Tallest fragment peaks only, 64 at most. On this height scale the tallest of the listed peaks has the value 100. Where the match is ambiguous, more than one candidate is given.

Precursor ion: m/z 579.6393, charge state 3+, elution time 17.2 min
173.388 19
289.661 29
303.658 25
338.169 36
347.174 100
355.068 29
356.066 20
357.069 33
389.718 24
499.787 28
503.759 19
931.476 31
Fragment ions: 931.476 -> y8, 303.658 -> b5^2, 347.174 -> b6^2, 503.759 -> b9^2, 338.169 -> b6-H2O^2
Suggested sequence: SRPQHSIAEQQLQSK 0.90
Modifications: none
Chemical formula: C72H121N25O25
Error: -0.3 ppm
Intensity explained: 54%
Bond coverage: 4 of 14
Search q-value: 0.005
Observed mass: 1735.896 Da

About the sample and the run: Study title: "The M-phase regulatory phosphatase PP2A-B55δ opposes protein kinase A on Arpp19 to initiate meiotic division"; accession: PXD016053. The biological material was derived from Xenopus laevis. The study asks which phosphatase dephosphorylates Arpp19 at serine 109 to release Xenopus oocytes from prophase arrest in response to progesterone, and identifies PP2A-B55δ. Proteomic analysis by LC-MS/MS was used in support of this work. The digest was prepared with trypsin. The mass spectrometer was Q Exactive Plus.